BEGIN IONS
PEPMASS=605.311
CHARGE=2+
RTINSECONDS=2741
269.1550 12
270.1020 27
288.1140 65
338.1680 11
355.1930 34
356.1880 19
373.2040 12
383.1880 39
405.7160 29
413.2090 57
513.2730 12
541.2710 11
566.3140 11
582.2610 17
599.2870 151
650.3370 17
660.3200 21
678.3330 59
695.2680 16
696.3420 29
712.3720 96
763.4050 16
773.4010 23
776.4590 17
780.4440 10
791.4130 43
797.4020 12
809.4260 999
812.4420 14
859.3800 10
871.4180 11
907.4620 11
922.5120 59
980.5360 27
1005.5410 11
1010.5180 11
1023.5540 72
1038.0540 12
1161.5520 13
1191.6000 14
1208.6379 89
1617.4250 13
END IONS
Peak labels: 269.1550 = y2 +HL | 356.1880 = y3 +S | 413.2090 = y4 +G | 599.2870 = y5 +W | 712.3720 = y6 +L | 809.4260 = y7 +P | 922.5120 = y8 +L | 1023.5540 = y9 +T | 288.1140 = b3 +GET | 797.4020 = b7 | 338.1680 = y3-18 | 791.4130 = y7-18 | 1005.5410 = y9-18 | 270.1020 = b3-18 | 383.1880 = b4-18 | 541.2710 = internal-PLWGS | 678.3330 = internal-PLWGSH
Putative peptide: GETLPLWGSHL, firm, 99%
Theoretical neutral mass: 1208.6190 Da
Explained intensity: 78%
Backbone bonds with an ion: 8 of 10
Source protein: Transmembrane protein 214 (TMEM214, Q6NUQ4)
Location: 544-554
Species: Homo sapiens
Residues whose order the peaks leave open: G1-E2, H10-L11

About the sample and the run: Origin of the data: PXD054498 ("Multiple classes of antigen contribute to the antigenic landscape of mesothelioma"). The sample under study is from Homo sapiens. No protease was used to prepare these peptides. The instrument in this experiment was Bruker Daltonics timsTOF series.